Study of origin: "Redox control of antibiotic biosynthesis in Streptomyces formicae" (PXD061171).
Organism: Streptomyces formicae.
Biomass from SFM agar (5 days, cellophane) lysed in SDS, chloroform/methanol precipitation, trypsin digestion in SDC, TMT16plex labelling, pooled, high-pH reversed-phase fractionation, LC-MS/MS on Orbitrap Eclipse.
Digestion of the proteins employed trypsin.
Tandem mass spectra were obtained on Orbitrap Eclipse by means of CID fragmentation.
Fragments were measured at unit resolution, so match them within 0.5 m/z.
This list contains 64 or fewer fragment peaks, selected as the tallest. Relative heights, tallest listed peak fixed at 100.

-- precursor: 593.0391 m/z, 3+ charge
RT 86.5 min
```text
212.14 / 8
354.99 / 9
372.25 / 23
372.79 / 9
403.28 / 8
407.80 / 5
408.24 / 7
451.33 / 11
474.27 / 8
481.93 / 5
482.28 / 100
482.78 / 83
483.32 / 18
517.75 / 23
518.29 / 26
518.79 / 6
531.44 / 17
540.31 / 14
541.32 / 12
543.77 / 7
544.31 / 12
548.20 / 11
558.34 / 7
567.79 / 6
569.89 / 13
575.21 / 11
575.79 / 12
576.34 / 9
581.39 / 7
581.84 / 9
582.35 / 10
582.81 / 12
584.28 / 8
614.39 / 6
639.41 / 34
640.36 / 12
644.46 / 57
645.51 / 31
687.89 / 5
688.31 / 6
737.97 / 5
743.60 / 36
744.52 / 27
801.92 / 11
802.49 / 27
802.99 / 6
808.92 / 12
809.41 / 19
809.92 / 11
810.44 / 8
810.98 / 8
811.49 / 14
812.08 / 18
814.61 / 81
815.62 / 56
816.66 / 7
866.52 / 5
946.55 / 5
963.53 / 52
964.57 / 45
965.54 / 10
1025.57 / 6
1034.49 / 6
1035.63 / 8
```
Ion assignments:
403.28 y(3)
482.28 y(8)++
518.29 y(9)++
531.44 b(2)
540.31 y(4)
558.34 y(10)-H2O++
569.89 b(8)++
639.41 y(5)
640.36 y(5) M+1
644.46 b(3)
645.51 b(3) M+1
687.89 b(10)++
737.97 b(11)++
743.60 b(4)
802.49 b(12)++
814.61 b(5)
866.52 y(7)
946.55 y(8)-NH3
963.53 y(8)
1025.57 b(7)
1034.49 y(9)
Rank 1: (+304.21)-LLLVAPNIVHVER
Estimated probability: 0.99
Precursor error: +0.5 ppm
Intensity explained: 47%
Backbone bonds with an ion: 11 of 12
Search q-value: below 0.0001
Residues the ladder does not order: L1-L2